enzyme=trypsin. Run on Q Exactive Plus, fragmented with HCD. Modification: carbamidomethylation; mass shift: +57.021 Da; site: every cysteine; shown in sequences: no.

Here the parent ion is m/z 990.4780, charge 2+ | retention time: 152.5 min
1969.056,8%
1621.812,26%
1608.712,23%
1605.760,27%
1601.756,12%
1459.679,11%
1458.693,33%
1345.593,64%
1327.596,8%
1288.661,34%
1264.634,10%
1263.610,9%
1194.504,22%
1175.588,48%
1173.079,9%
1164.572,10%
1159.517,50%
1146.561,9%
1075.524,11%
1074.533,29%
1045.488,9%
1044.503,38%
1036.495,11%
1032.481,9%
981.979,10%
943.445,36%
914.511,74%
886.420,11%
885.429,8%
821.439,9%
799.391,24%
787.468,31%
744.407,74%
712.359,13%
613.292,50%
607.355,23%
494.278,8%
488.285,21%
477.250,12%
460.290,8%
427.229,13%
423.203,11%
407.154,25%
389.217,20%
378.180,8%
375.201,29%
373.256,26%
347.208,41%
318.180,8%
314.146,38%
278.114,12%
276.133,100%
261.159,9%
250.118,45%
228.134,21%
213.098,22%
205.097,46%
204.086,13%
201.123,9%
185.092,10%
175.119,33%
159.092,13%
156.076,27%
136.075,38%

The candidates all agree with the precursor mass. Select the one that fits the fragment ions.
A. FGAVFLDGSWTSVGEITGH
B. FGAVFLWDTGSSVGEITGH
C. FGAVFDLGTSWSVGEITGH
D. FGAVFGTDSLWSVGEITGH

Choice B, FGAVFLWDTGSSVGEITGH. Matching b and y ions: 13 for A, 18 for B, 12 for C and 12 for D.

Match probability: 0.99
Marked peaks: y1 156.076, y2 213.098, y3 314.146, y4 427.229, y6 613.292, y7 712.359, y8 799.391, y9 886.420, y10 943.445, y11 1044.503, y12 1159.517, y13 1345.593, y14 1458.693, y15 1605.760, b2 205.097, b3 276.133, b4 375.201, b7 821.439, y13-H2O 1327.596, a4 347.208, internal GAV 228.134, internal FL 261.159, internal AVF 318.180, Imm-W 159.092